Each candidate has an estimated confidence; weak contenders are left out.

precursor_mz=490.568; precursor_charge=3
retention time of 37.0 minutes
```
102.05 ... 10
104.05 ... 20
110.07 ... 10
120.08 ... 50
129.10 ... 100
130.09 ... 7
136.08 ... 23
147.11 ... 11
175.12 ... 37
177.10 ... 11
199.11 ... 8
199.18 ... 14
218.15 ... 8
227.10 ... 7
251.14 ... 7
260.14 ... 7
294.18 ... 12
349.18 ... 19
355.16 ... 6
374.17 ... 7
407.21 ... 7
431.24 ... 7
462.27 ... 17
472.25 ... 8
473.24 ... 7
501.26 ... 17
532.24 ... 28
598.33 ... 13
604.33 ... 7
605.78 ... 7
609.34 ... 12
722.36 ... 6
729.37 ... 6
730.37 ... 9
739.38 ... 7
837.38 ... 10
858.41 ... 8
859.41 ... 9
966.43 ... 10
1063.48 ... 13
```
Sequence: MKFPEDQYHFK (confident)
Modifications: none; Molecular formula: C69H96N16O18S; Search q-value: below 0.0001; Order not fixed by the main ion series: M1-K2, Q7-Y8
Marked peaks:
ion	m/z
y1 +K	147.11
y2 +F	294.18
y3 +H	431.24
y5 +QY	722.36
y6 +D	837.38
y7 +E	966.43
y8 +P	1063.48
y8 2+	532.24
y9 2+ +F	605.78
b2 +MK	260.14
b3 +F	407.21
y1-H2O	129.10
y1-NH3	130.09
imm. E	102.05
imm. M	104.05
imm. H	110.07
imm. F	120.08
imm. Y	136.08

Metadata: Sample: Maribacter sp. MAR_2009_72. The peptides result from digestion with trypsin. Mass spectrometer Q Exactive HF, fragmentation HCD.